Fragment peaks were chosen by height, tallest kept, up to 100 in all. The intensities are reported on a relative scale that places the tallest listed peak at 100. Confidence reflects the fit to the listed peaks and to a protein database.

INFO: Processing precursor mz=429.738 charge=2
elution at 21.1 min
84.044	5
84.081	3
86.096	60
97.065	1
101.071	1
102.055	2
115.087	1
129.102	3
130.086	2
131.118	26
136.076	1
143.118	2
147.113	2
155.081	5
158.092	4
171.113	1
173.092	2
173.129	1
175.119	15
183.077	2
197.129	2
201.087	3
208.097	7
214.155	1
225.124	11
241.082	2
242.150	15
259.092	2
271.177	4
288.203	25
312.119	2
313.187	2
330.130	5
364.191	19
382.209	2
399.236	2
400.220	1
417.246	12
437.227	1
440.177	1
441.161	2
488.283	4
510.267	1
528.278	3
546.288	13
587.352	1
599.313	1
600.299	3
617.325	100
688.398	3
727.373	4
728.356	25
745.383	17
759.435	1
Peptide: LQAEELR, probability 0.99
Mods: none; Theoretical neutral mass: 857.4607 Da; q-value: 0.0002; Protein: SLH domain-containing protein (KIW84_012805, A0A9D5BIE7); Species: Pisum sativum; Precursor neutral mass: 857.461 Da; Residues the ladder does not order: none
Ions assigned:
- imm E-H2O, 84.04
- imm L/I, 86.10
- imm Q, 101.07
- imm E, 102.06
- y1-NH3, 158.09
- internal AE-CO, 173.09
- y1, 175.12
- internal AE-H2O, 183.08
- internal AE, 201.09
- a2, 214.16
- b2-NH3, 225.12
- internal EE-H2O, 241.08
- b2, 242.15
- internal EE, 259.09
- y2-NH3, 271.18
- y2, 288.20
- internal AEE-H2O, 312.12
- b3, 313.19
- internal AEE, 330.13
- y6-H2O++, 364.19
- y3-H2O, 399.24
- y3-NH3, 400.22
- y3, 417.25
- y4-H2O, 528.28
- y4, 546.29
- y5-H2O, 599.31
- y5-NH3, 600.30
- y5, 617.33
- y6-H2O, 727.37
- y6-NH3, 728.36
- y6, 745.38

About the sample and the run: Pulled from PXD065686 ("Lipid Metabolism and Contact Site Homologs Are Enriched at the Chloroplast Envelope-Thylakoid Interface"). Taxonomy: Lathyrus oleraceus. Protease for the digest: trypsin. Which instrument? Orbitrap Eclipse.